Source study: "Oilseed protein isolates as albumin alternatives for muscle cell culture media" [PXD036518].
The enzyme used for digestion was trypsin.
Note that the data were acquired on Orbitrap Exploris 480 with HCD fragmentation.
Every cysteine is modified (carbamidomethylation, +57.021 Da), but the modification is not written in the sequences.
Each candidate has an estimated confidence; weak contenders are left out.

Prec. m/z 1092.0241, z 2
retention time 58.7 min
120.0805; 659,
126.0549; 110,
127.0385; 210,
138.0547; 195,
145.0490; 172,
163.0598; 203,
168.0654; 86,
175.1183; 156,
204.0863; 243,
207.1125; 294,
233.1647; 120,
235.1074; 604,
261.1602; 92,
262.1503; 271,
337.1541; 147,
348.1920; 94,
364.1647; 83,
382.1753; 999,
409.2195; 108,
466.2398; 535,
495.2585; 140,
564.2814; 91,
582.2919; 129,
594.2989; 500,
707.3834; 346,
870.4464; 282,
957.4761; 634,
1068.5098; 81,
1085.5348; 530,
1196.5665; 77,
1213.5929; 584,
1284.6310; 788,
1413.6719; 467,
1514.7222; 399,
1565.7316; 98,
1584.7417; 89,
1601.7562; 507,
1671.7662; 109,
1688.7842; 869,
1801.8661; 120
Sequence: SFFLSSTEAQQSYLQGFSR
Certainty: 0.99
Formula: C98H143N25O32
Bonds covered: 17 of 18
Neutral mass: 2182.034 Da
Termini: one end was not made by the enzyme
Order not fixed by the main ion series: S1-F2
Interpreted peaks: 382.1753: b3+ | 1688.7842: y15+ | 1284.6310: y11+ | 120.0805: Imm-F | 957.4761: y8+ | 235.1074: b2+ | 1213.5929: y10+ | 466.2398: y4+ | 1085.5348: y9+ | 1601.7562: y14+ | 594.2989: y5+ | 1413.6719: y12+ | 1514.7222: y13+ | 707.3834: y6+ | 207.1125: a2+ | 870.4464: y7+ | 262.1503: y2+ | 175.1183: y1+ | 495.2585: b4+ | 582.2919: b5+ | 1801.8661: y16+ | 233.1647: internal-FL-CO | 1671.7662: y15-NH3+ | 409.2195: y3+ | 348.1920: internal-FLS | 261.1602: internal-FL | 564.2814: b5-H2O+ | 364.1647: b3-H2O+ | 1068.5098: y9-NH3+ | 1196.5665: y10-NH3+